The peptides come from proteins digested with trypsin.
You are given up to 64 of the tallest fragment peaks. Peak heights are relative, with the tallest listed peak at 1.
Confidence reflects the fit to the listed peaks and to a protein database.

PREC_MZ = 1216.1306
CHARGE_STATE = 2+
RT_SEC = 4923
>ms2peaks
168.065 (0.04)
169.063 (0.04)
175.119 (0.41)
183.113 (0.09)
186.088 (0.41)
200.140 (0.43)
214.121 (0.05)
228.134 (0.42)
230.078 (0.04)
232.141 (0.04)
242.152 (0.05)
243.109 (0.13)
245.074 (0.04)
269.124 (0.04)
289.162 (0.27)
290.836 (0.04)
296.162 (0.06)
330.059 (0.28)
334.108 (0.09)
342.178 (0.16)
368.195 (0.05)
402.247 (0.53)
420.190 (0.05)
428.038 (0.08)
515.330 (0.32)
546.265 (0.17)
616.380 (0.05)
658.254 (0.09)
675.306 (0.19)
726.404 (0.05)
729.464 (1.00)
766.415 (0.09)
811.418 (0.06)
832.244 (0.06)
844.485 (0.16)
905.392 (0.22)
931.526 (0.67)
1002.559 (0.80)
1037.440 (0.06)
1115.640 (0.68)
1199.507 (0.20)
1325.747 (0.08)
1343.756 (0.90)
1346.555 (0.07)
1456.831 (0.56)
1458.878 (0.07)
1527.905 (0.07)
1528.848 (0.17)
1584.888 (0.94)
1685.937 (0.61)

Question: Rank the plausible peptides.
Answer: NINADM(+15.99)ATGAIEVLASDLTIINR - 0.99

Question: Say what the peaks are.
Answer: 175.119 = y(1), 186.088 = internal NA, 200.140 = a(2), 228.134 = b(2), 242.152 = internal GAI, 289.162 = y(2), 334.108 = internal ADM(+15.99), 342.178 = b(3), 402.247 = y(3), 515.330 = y(4), 616.380 = y(5), 658.254 = b(6)-NH3, 729.464 = y(6), 844.485 = y(7), 931.526 = y(8), 1002.559 = y(9), 1115.640 = y(10), 1325.747 = y(12)-H2O, 1343.756 = y(12), 1456.831 = y(13), 1584.888 = y(15), 1685.937 = y(16)